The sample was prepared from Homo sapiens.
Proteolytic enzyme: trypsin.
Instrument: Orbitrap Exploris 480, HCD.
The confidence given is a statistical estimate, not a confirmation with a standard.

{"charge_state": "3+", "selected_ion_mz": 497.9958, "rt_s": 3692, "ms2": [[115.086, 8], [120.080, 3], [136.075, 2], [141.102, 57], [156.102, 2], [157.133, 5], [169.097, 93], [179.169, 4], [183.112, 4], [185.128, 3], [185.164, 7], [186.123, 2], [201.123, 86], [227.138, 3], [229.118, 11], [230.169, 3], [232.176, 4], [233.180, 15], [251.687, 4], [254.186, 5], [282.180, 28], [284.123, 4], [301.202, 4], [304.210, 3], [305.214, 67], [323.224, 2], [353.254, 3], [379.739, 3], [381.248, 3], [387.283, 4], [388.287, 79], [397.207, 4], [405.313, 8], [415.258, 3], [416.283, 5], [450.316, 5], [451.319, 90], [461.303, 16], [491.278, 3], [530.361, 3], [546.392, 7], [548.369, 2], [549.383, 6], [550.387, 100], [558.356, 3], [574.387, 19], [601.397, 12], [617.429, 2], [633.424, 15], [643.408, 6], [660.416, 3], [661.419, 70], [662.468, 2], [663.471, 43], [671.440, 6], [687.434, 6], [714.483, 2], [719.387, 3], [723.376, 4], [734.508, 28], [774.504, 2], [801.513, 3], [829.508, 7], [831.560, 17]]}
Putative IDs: {"DLK[TMTpro]PAIVK[TMTpro]": "99%"}
Elemental formula: C57[13C]14H124N12[15N]4O17
Precursor neutral mass: 1490.966 Da
Residues the ladder does not order: D1-L2
Assignments:
- 550.387: y_2
- 169.097: internal PA
- 451.319: y_1
- 201.123: a_2
- 661.419: b_3
- 305.214: tag ion
- 141.102: internal PA-28
- 663.471: y_3
- 282.180: internal PAI
- 734.508: y_4
- 831.560: y_5
- 633.424: a_3
- 601.397: internal K[TMTpro]PA
- 229.118: b_2
- 829.508: b_5
- 546.392: internal LK[TMTpro]
- 643.408: b_3-18
- 157.133: internal AI-28
- 416.283: y_5^2+
- 801.513: a_5
- 415.258: b_5^2+
- 379.739: b_4^2+
- 185.128: internal AI
- 381.248: internal PAIV
- 530.361: internal K[TMTpro]P
- 714.483: internal LK[TMTpro]PA